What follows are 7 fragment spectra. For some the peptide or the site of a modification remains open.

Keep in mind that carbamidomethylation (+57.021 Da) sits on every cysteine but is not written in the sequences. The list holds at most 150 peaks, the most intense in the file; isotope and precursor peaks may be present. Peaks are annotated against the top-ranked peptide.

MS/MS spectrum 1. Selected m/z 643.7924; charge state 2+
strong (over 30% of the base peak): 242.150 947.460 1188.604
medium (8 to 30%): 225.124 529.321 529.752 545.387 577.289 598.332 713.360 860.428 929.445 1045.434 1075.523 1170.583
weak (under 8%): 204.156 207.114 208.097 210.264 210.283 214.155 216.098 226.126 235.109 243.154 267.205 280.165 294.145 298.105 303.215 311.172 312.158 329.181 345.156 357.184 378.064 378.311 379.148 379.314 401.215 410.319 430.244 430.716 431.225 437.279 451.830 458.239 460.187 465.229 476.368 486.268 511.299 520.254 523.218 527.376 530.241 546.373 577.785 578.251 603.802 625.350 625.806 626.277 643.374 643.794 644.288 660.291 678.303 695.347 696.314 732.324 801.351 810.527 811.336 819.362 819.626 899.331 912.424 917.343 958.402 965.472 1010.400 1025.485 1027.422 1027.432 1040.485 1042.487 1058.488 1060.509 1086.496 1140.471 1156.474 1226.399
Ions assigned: 947.46 = y8-H3PO4, 242.15 = b2, 1045.43 = y8, 713.36 = y6-H3PO4, 860.43 = y7-H3PO4, 225.12 = b2-NH3, 598.33 = y5-H3PO4, 1075.52 = y9-H3PO4, 1156.47 = y9-NH3, 643.79 = p^2, 329.18 = b3, 303.22 = y2, 1027.42 = y8-H2O, 696.31 = y5, 958.40 = y7, 311.17 = b3-H2O, 523.22 = y8^2, 811.34 = y6, 207.11 = SF-CO internal, 243.15 = b2 isotope, 511.30 = y4-H2O, 578.25 = y9-H2O^2, 214.16 = a2, 216.10 = QS internal, 430.72 = y7-H3PO4^2, 357.18 = y6-H3PO4^2, 226.13 = b2-NH3 isotope, 458.24 = b4-H2O, 235.11 = SF internal, 678.30 = y5-H2O, 312.16 = b3-NH3, 1140.47 = b9, 660.29 = b6-H3PO4, 1042.49 = b9-H3PO4
Proposed peptide: LQSFDS(ph)PERK (99%)
Modified residues: phosphorylation on S6; Order not fixed by the main ion series: L1-Q2, S6-E8

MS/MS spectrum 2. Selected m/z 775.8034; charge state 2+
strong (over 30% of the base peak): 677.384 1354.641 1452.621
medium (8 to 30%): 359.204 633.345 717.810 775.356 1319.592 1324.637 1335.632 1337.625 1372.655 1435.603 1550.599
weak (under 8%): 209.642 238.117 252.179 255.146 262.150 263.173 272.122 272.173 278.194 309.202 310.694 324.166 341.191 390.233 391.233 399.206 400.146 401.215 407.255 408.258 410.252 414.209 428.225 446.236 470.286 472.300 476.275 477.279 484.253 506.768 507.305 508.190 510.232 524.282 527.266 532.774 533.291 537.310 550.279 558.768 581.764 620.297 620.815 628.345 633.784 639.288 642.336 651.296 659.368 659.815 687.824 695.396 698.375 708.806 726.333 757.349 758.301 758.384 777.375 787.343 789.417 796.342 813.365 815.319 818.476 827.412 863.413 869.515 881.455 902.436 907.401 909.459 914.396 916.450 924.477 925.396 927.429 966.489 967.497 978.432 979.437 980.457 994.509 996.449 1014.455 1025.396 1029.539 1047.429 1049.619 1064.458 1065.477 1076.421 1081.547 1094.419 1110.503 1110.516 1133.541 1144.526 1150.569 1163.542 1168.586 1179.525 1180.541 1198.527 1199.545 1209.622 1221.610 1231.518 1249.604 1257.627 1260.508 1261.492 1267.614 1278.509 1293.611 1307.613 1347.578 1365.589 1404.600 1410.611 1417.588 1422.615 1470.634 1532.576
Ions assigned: 1550.60 = p, 359.20 = y3, 1417.59 = y12-H2O, 1110.50 = y9, 506.77 = y9-H3PO4^2, 1094.42 = b10-H3PO4, 1179.53 = y10-H3PO4, 827.41 = y7-H3PO4, 796.34 = y6, 633.78 = y11-H3PO4^2, 698.38 = y6-H3PO4, 428.23 = y4-H3PO4, 341.19 = y3-H2O, 508.19 = y4-H2O, 927.43 = b9-H3PO4, 925.40 = y7, 414.21 = y7-H3PO4^2, 1278.51 = b12-H3PO4, 1025.40 = b9, 400.15 = b5-H3PO4, 262.15 = y2
Proposed peptide: DASS(ph)GKENRS(ph)PSR (75%) / DAS(ph)SGKENRS(ph)PSR (15%)

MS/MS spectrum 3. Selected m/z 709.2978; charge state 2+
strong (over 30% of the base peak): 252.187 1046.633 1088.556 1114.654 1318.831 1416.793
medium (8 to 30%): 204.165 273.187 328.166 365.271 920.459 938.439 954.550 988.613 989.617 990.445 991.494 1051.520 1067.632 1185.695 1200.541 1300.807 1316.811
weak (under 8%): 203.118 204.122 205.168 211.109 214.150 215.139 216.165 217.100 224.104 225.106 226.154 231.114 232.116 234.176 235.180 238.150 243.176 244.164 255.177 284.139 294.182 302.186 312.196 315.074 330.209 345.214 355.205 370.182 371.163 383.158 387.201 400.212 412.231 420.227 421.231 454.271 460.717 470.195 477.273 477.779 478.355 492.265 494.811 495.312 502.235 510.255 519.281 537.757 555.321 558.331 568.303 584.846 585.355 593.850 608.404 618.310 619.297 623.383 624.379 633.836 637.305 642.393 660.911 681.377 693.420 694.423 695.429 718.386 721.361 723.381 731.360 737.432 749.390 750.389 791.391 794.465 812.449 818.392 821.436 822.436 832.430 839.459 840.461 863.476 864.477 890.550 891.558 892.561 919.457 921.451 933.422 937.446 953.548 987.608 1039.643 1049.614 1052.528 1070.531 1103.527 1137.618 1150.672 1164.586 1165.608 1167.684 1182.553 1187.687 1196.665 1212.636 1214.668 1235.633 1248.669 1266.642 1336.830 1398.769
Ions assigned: 990.45 = y10, 731.36 = y7, 818.39 = y8, 244.16 = y2, 933.42 = y9, 519.28 = y5, 1103.53 = y11, 217.10 = b2-H3PO4, 502.24 = b5-H3PO4, 345.21 = y3, 315.07 = b2, 387.20 = b4-H3PO4
Proposed peptide: FS(ph)IGDSPDSSTPK (90%)
Modified residues: phosphorylation on S2; Order not fixed by the main ion series: F1-S2, P7-D8, P12-K13

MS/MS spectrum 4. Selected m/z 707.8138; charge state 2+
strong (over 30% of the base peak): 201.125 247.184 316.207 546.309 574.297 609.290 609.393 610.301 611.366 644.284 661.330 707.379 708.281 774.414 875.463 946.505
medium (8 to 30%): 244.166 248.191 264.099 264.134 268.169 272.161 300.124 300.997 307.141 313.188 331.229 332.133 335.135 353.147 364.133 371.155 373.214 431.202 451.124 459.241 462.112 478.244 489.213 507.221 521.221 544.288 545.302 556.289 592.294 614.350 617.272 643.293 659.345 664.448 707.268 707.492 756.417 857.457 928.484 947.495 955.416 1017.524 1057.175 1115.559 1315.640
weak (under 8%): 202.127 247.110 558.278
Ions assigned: 574.30 = y6, 661.33 = y7, 875.46 = y9, 774.41 = y8, 946.51 = y10, 643.29 = y13^2, 857.46 = y9-H2O, 928.48 = y10-H2O, 451.12 = b4-H2O, 371.16 = b4-H3PO4, 556.29 = y6-H2O, 300.12 = b3-H3PO4
Proposed peptide: ETS(ph)AATLSPGASSR (70%) / ET(ph)SAATLSPGASSR (25%)

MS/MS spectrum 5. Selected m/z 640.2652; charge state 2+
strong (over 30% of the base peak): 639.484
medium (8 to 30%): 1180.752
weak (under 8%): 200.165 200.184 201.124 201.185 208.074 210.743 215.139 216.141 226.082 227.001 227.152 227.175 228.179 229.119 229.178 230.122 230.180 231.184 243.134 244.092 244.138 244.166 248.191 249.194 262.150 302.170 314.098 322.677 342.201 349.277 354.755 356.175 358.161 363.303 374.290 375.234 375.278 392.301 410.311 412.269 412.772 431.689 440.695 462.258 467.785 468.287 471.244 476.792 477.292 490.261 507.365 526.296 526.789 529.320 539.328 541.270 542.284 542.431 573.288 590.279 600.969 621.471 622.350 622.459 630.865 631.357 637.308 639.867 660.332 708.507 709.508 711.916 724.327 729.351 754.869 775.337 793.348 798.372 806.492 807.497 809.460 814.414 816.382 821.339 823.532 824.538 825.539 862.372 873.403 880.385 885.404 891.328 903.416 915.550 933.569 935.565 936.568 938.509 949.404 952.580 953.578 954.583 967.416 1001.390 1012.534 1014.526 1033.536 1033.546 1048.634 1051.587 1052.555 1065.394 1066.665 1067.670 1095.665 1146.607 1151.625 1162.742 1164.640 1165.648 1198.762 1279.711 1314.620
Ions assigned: 967.42 = y9-H3PO4, 215.14 = b2, 1065.39 = y9, 880.39 = y8-H3PO4, 793.35 = y7-H3PO4, 724.33 = y6, 1001.39 = y9-CH4SO, 490.26 = y4, 262.15 = y2, 375.23 = y3, 660.33 = y6-CH4SO, 302.17 = b3, 440.70 = y8-H3PO4^2, 891.33 = y7, 216.14 = b2 isotope, 244.14 = y2-H2O
Proposed peptide: TLSSS(ph)SM(ox)DLSR (85%) / something unlisted (15%)
Modified residues: phosphorylation on S5 and oxidation on M7; Order not fixed by the main ion series: T1-L2, S6-M7, S10-R11

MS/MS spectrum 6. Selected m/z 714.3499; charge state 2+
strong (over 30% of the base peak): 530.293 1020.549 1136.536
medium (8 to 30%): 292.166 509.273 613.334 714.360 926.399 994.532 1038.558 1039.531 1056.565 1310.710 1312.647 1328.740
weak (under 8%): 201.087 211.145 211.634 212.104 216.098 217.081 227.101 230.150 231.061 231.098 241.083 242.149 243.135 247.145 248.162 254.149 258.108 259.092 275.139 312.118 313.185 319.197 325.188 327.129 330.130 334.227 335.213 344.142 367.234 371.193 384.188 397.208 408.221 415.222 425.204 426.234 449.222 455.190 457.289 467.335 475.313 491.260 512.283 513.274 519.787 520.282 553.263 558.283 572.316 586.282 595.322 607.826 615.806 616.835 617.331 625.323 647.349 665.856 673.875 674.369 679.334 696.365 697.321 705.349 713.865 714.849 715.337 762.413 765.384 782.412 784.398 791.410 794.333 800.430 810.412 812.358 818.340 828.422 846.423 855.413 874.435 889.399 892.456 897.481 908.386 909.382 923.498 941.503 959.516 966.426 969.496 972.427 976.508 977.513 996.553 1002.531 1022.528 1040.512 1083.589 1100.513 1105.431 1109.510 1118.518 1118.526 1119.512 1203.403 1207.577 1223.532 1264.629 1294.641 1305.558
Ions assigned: 1136.54 = y10, 530.29 = y5, 292.17 = b2, 1038.56 = y10-H3PO4, 926.40 = y8, 613.33 = y6-H3PO4, 211.15 = PL internal, 275.14 = b2-NH3, 325.19 = PLN internal, 1118.53 = y10-H2O, 828.42 = y8-H3PO4, 1264.63 = y11, 248.16 = y2, 800.43 = b7-H3PO4, 519.79 = y10-H3PO4^2, 812.36 = y7, 512.28 = y5-H2O, 705.35 = p-H2O^2, 455.19 = y8-NH3^2, 319.20 = y3, 426.23 = PLNT internal, 897.48 = b8-H3PO4, 216.10 = NT internal, 941.50 = y9-H3PO4, 908.39 = y8-H2O, 384.19 = PNAT internal, 212.10 = PN internal, 230.15 = y2-H2O, 1109.51 = b9
Proposed peptide: YKPLNTT(ph)PNATK (90%) / YKPLNT(ph)TPNATK (10%)
Modified residues: phosphorylation on T7; Order not fixed by the main ion series: P3-L4, T6-T7, P8-N9, T11-K12

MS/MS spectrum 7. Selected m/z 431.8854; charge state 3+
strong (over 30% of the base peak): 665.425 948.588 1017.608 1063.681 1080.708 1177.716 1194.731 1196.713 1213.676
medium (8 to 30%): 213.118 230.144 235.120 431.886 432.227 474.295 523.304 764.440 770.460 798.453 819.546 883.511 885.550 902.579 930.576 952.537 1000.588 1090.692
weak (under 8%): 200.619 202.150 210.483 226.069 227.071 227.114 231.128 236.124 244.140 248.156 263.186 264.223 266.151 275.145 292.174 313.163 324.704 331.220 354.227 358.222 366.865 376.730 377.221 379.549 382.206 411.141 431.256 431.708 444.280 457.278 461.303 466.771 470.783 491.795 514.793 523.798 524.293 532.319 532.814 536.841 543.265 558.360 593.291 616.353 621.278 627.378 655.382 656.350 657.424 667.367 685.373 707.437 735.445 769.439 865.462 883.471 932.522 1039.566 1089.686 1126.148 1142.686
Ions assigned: 431.89 = p^3, 883.51 = y7, 523.30 = b5-H3PO4, 952.54 = y8-H3PO4, 313.16 = b3-H3PO4, 543.27 = y4-NH3, 865.46 = b8-H3PO4, 656.35 = y5-NH3, 331.22 = y2, 227.11 = b2-NH3, 411.14 = b3, 244.14 = b2, 621.28 = b5, 769.44 = y6-NH3
Proposed peptide: SRS(ph)PLLNDRR (90%)
Modified residues: phosphorylation on S3; Order not fixed by the main ion series: S1-R2, P4-L5, L6-D8

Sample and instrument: The sample material stems from Homo sapiens. The enzyme used for digestion was trypsin. Measured on Q Exactive HF-X. Fragments with a clear isotope pattern were recalculated as singly charged ions.